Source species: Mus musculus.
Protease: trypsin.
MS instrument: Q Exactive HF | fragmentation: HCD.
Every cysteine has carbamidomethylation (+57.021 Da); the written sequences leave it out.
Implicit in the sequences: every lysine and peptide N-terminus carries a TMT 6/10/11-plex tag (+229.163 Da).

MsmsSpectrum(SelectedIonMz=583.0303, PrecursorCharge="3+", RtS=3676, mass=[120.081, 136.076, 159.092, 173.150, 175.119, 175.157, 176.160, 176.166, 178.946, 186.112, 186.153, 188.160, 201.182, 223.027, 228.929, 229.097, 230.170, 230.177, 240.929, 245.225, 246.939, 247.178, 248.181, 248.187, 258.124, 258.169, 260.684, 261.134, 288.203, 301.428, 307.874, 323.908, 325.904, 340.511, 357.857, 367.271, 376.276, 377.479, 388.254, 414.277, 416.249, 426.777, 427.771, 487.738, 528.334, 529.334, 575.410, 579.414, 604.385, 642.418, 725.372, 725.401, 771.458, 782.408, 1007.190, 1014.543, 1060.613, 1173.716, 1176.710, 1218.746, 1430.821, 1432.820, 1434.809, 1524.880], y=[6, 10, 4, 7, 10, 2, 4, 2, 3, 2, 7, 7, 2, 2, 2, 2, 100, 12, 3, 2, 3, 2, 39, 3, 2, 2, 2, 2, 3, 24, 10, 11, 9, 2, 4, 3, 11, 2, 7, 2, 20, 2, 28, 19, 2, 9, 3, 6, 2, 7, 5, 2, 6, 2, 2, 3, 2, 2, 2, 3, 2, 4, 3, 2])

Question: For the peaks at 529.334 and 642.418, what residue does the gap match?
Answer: The two peaks differ by 113.084; this matches leucine or isoleucine (L/I), residue mass 113.084.

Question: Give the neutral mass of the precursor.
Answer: It is 1746.069 Da, since (m/z − 1.00728) × 3 gives that value.

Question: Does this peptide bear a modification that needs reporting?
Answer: Negative.

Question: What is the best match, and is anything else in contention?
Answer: WLLEQDKK
Estimated confidence: almost certain, 99%

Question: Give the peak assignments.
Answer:
mz,ion
159.092,imm W
230.170,cleaved tag
367.271,y2^2
376.276,y1
388.254,a1
416.249,b1
529.334,b2
642.418,b3
771.458,b4
1014.543,b6
1218.746,y6

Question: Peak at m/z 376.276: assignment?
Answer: It is y1 at m/z 376.276: the last residue (K), charge 1+.

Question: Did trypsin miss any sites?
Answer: 1 altogether: after K7.